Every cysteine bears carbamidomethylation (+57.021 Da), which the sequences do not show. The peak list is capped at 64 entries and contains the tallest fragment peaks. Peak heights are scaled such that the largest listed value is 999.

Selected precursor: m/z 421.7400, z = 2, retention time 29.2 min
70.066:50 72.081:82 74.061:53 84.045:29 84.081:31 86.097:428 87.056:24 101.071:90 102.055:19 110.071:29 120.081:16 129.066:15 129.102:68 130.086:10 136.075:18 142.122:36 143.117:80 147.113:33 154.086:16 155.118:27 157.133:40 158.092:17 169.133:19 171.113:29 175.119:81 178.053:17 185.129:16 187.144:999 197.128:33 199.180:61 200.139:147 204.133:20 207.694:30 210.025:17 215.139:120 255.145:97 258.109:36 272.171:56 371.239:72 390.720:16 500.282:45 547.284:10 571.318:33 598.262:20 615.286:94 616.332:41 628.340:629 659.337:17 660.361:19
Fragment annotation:
mz,ion
175.119,y1 +R
272.171,y2 +P
371.239,y3 +V
500.282,y4 +E
628.340,y6 +GA
215.139,b2 +TI
158.092,y1-NH3
255.145,y2-NH3
197.128,b2-H2O
74.061,a1
187.144,a2
101.071,internal GA-CO
129.066,internal GA
143.117,internal IG-CO
171.113,internal IG
258.109,internal GAE
70.066,imm(P)
72.081,imm(V)
84.045,imm(E-H2O)
86.097,imm(L/I)
102.055,imm(E)
Best candidate: TIGAEVPR, probability 0.99
Molecular formula: C36H63N11O12 | Precursor mass error: -0.4 ppm | Matched intensity: 77% | Protein match: Carbamoyl phosphate synthase large chain (carB, A0A9R0NVB2) | Species: Amycolatopsis mediterranei

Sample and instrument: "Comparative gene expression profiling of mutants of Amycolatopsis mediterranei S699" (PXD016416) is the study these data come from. Species: Amycolatopsis mediterranei S699. Conditions of this sample: material: cells. Protein digestion was performed with trypsin. Note that the instrument was Q Exactive.